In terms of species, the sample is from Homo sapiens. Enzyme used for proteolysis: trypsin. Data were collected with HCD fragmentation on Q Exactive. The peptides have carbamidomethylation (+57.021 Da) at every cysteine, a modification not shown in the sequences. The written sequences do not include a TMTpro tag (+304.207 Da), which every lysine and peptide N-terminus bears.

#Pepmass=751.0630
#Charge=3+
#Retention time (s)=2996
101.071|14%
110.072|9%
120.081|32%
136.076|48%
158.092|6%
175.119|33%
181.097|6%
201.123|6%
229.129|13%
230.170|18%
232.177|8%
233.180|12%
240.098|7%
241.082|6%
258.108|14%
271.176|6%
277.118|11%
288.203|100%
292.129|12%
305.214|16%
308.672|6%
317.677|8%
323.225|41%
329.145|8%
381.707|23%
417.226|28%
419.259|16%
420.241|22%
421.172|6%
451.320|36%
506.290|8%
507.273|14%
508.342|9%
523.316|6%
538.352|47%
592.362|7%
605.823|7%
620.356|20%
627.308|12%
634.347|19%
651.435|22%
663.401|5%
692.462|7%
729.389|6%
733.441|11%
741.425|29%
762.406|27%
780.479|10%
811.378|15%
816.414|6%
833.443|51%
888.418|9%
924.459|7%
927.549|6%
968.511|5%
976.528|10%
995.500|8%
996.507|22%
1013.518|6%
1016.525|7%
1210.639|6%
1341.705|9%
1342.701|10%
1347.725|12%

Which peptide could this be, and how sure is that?
NSQQAYQEAFEISK
Certainty: 0.99
Other possibilities: n/a

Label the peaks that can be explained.
b5	833.443
Imm-Y	136.076
y2	538.352
y1	451.320
Imm-F	120.081
b4	762.406
b6	996.507
y3	651.435
b3	634.347
cleaved tag	305.214
b1	419.259
Imm-Q	101.071
y4	780.479
b2	506.290
QEA internal	329.145
y5	927.549
YQE internal	421.172
b5-NH3	816.414
a6	968.511

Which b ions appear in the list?
b1, b2, b3, b4, b5 and b6.

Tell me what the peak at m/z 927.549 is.
For m/z 927.549, the assignment is y5: the last 5 residues (FEISK), charge 1+.